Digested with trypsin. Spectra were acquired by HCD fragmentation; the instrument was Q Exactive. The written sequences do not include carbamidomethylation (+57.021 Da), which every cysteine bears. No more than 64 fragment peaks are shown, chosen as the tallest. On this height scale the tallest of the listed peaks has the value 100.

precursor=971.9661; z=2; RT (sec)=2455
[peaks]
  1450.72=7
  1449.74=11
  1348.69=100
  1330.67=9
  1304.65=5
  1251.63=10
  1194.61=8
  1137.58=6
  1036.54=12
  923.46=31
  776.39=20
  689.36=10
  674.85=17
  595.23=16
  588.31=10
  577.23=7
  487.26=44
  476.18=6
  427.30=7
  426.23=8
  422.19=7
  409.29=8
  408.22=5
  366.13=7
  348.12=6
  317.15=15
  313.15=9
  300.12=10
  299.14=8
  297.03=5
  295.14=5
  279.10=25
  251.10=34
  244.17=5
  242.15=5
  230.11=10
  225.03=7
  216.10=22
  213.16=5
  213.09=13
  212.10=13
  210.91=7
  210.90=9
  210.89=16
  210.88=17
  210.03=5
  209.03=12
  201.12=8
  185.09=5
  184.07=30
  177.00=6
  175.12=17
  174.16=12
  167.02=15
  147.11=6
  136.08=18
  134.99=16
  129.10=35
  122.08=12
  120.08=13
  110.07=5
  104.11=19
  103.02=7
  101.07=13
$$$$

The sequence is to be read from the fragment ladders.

The precursor ion (m/z 971.9661, charge 2+) has a neutral mass of 1941.918 Da.

We read the y series from the C-terminus, starting from water plus a proton (19.018):
y1 175.12: +156.10 = R
y? 487.26: +312.14 = residues left unassigned
y? 588.31: +101.05 = T
y? 689.36: +101.05 = T
y? 776.39: +87.03 = S
y? 923.46: +147.07 = F
y? 1036.54: +113.08 = L/I
y? 1137.58: +101.04 = T
y? 1194.61: +57.03 = G
y? 1251.63: +57.02 = G
y? 1348.69: +97.06 = P
y? 1449.74: +101.05 = T
MH+ - last y ion: 493.18 = residues left unassigned

With a proton (1.007) as the starting point, the b ladder from the N-terminus reads:
b2 279.10: +278.09 = a gap that may be D + Y, or F + M, or M + M(+15.99) (this step gives no order)
b3 366.13: +87.03 = S
b5 595.23: +229.10 = a gap that may be Q + T (this step gives no order)

Between the cleavages of b 366.13 and y 1449.74, by the precursor mass: 128.06 = Q

What the steps support is [278.09 Da]SQTPGGTLFSTT[312.14 Da]R; they leave the rest open. Any L could be I.

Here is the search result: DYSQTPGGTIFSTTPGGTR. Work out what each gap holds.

278.09 Da is DY, whose residues add up to 278.090.
312.14 Da is PGGT, whose residues add up to 312.143.
Total: 1941.907 Da calculated, 1941.918 Da from the precursor.

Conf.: 99%
Fragment matches: Imm-Q at 101.07; Imm-F at 120.08; Imm-Y at 136.08; y1 at 175.12; internal PGG at 212.10; internal SQ at 216.10; internal QT at 230.11; a2 at 251.10; b2 at 279.10; internal SQT-H2O at 299.14; internal TPGG at 313.15; internal SQT at 317.15; b3-H2O at 348.12; b3 at 366.13; internal PGGTI at 426.23; b4-H2O at 476.18; y5 at 487.26; b5-H2O at 577.23; y6 at 588.31; b5 at 595.23; y14++ at 674.85; y7 at 689.36; y8 at 776.39; y9 at 923.46; y10 at 1036.54; y11 at 1137.58; y12 at 1194.61; y13 at 1251.63; y14-H2O at 1330.67; y14 at 1348.69; y15 at 1449.74